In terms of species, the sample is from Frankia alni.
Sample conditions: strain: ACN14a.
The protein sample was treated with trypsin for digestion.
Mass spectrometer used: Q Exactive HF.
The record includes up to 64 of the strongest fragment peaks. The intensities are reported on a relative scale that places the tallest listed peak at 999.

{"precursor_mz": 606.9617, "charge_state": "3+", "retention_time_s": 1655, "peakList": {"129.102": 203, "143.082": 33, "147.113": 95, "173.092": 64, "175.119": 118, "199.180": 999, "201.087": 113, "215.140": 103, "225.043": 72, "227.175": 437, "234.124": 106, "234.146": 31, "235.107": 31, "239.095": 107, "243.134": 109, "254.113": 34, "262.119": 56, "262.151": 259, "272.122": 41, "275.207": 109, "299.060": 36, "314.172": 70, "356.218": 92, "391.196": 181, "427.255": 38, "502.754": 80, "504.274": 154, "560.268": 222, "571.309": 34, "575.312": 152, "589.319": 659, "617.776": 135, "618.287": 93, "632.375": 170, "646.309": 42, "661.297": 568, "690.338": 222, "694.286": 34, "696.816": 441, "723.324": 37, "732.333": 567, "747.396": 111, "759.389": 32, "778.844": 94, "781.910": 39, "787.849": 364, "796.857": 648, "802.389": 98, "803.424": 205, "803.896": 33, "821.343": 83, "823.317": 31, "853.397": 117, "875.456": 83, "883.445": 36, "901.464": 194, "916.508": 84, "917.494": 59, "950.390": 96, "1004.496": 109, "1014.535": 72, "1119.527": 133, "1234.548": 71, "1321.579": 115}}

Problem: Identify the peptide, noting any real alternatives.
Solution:
1. LLEAASDDEQDKIESR (0.99)

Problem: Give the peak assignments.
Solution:
143.08  internal-AA
173.09  internal-EA-CO
175.12  y(1)
199.18  a(2)
201.09  internal-EA
215.14  internal-LE-CO
227.18  b(2)
243.13  internal-LE
254.11  internal-EAA-H2O
262.15  y(2)
272.12  internal-EAA
314.17  internal-LEA
356.22  b(3)
391.20  y(3)
427.26  b(4)
502.75  y(8)(2+)
504.27  y(4)
560.27  y(9)(2+)
617.78  y(10)(2+)
632.38  y(5)
661.30  y(11)(2+)
696.82  y(12)(2+)
723.32  y(13)-H2O(2+)
732.33  y(13)(2+)
747.40  y(6)
787.85  y(14)-H2O(2+)
796.86  y(14)(2+)
853.40  y(15)(2+)
875.46  y(7)
1004.50  y(8)
1119.53  y(9)
1234.55  y(10)
1321.58  y(11)